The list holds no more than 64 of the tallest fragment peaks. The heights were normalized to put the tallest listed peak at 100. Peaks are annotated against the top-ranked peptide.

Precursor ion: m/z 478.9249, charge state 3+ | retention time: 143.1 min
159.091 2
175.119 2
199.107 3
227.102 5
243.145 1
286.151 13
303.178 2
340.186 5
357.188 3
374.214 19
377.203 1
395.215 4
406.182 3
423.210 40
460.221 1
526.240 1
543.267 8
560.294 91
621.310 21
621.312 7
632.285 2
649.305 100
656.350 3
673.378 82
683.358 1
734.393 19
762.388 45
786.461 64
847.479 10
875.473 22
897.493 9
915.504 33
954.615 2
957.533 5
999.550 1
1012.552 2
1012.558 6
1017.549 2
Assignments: {"175.12": "y1+ +R", "303.18": "y2+ +Q", "374.21": "y3+ +A", "560.29": "y4+ +W", "673.38": "y5+ +L", "786.46": "y6+ +I", "915.50": "y7+ +E", "1012.56": "y8+ +P", "286.15": "b2+ +[Acetyl]-SR", "423.21": "b3+ +H", "649.31": "b5+ +PE", "762.39": "b6+ +I", "875.47": "b7+ +L", "357.19": "y3-NH3+", "543.27": "y4-NH3+", "656.35": "y5-NH3+", "897.49": "y7-H2O+", "406.18": "b3-NH3+", "395.22": "a3+", "621.31": "a5+", "734.39": "a6+", "847.48": "a7+", "199.11": "int PE-CO", "227.10": "int PE", "340.19": "int PEI", "159.09": "Imm-W"}
Assignment: [Acetyl]-SRHPEILWAQR
Posterior probability: 0.99
Calculated mass: 1433.7528 Da; Intensity explained: 96%; Cleavages seen: 9 of 10; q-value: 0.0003; Protein's organism: Physcomitrium patens; Neutral mass: 1433.753 Da; Stretches of unproven order: S1-R2

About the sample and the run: Taxonomy: Physcomitrium patens. The protease used was trypsin. Acquisition was done on LTQ Orbitrap Velos.